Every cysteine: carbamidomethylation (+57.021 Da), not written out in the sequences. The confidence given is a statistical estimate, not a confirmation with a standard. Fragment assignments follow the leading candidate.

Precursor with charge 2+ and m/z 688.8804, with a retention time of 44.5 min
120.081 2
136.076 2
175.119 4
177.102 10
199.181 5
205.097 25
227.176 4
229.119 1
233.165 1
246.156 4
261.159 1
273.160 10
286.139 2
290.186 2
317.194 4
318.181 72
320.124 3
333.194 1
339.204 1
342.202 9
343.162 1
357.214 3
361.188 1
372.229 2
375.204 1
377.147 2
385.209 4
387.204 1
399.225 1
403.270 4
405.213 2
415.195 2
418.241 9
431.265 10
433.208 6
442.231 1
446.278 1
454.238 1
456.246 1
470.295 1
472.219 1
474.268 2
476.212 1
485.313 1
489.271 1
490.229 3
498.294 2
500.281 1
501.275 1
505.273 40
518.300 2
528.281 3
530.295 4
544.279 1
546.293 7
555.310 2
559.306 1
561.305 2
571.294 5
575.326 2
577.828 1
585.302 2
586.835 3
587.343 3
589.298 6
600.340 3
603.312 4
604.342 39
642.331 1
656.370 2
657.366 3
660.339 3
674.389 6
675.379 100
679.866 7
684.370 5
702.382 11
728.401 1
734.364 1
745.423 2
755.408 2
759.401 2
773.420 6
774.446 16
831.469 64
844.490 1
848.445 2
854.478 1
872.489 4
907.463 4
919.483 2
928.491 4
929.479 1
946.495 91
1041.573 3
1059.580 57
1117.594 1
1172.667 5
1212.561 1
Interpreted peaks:
120.081 F immonium
175.119 y1
177.102 a2
199.181 internal IL-CO
205.097 b2
227.176 internal IL
229.119 internal LD
233.165 internal FI-CO
246.156 y2
261.159 internal FI
286.139 internal LDG
290.186 a3
317.194 y3
318.181 b3
342.202 internal ILD
343.162 internal DGVA
357.214 internal VAVS
385.209 internal LDGV
399.225 internal ILDG
403.270 a4
418.241 y4
431.265 b4
489.271 internal FILD
505.273 y5
518.300 a5
528.281 b5-H2O
530.295 y11²⁺
546.293 b5
577.828 y12-H2O²⁺
585.302 b6-H2O
586.835 y12²⁺
603.312 b6
604.342 y6
657.366 y7-H2O
674.389 a7
675.379 y7
684.370 b7-H2O
702.382 b7
745.423 a8
755.408 b8-H2O
773.420 b8
774.446 y8
831.469 y9
844.490 a9
854.478 b9-H2O
872.489 b9
928.491 y10-H2O
946.495 y10
1041.573 y11-H2O
1059.580 y11
1172.667 y12
Sequence: GFILDGVAVSTAAR (confident, 99%)
PTMs: none; Calculated mass: 1375.7460 Da; Share of listed intensity explained: 86%; Neutral mass: 1375.746 Da; Residues whose order the peaks leave open: G1-F2

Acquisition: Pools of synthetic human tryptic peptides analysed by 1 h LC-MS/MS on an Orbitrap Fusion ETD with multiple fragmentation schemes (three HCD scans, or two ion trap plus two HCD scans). The sample: run type: standard. The fragmentation method was HCD. Sample: chemically synthesised peptides.